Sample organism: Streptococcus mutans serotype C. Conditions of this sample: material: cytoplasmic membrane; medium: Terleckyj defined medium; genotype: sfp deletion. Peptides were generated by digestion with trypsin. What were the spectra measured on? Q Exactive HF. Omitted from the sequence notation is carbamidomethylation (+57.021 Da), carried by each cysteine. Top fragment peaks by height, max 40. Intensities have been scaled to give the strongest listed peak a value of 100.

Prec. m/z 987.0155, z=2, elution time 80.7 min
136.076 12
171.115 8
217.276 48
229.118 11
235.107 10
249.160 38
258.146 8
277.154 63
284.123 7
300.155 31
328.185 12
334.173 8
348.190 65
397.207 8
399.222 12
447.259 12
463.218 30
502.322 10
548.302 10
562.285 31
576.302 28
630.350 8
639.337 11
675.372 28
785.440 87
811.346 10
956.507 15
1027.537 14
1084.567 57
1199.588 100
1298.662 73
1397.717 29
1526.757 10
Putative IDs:
#1 IYAVEVVN(deam)GAGNPGEIIEK (0.99)
Mods: deamidation on N8
Molecular formula: C88H141N21O30
Calculated mass: 1972.0153 Da
Share of listed intensity explained: 87%
Protein: Methionyl-tRNA formyltransferase (fmt, Q8DVK4)
Observed mass: 1972.016 Da
Order not shown by the fragments: I1-Y2, G11-N12, P13-E15, I16-K19
Fragment matches:
502.322 → y4
785.440 → y7
956.507 → y9
1027.537 → y10
1084.567 → y11
1199.588 → y12
1298.662 → y13
1397.717 → y14
1526.757 → y15
277.154 → b2
348.190 → b3
447.259 → b4
576.302 → b5
675.372 → b6
258.146 → y2-H2O
249.160 → a2
229.118 → internal VE
235.107 → internal YA
284.123 → internal PGE
300.155 → internal AVE
328.185 → internal VEV
334.173 → internal YAV
397.207 → internal PGEI
399.222 → internal AVEV
463.218 → internal YAVE
639.337 → internal PGEIIE
136.076 → Y immonium